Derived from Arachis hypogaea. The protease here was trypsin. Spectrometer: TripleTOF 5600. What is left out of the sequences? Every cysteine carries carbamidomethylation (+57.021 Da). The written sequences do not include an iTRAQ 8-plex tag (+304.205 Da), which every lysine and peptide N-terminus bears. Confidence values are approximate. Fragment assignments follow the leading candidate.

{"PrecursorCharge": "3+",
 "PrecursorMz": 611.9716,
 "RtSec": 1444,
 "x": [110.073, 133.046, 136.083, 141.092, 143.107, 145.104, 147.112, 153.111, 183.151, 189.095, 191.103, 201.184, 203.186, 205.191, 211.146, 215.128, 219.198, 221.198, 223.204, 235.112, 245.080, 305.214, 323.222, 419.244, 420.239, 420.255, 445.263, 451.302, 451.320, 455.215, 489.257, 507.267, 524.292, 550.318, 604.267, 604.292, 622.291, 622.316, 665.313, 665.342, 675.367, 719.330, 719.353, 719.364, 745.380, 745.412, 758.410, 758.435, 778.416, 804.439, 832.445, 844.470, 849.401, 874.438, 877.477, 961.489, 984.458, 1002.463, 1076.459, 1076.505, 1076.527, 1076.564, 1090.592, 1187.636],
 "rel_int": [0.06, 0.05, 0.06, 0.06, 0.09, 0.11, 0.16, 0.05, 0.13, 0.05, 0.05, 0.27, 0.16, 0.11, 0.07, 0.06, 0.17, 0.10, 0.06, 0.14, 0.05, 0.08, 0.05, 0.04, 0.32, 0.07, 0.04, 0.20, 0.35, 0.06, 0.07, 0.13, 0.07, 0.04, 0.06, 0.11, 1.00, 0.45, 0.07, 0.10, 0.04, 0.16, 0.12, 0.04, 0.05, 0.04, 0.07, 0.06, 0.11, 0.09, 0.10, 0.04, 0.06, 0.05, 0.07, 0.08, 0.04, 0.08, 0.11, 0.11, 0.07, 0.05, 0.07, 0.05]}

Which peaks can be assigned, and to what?
- y_1, 451.320
- y_3, 758.410
- b_1, 420.239
- b_2, 507.267
- b_3, 622.291
- b_4, 719.353
- b_5, 832.445
- b_6, 961.489
- b_7, 1076.505
- y_5-18, 984.458
- b_2-18, 489.257
- b_3-18, 604.292
- a_5, 804.439
- internal DPLE, 455.215
- tag ion, 305.214

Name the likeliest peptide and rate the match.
{"DSDPLEDFCK": "99%"}

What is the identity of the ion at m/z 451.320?
That's y_1 at m/z 451.320, in other words the last residue (K), charge 1+.

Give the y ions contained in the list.
y1 and y3.

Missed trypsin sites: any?
No missed sites.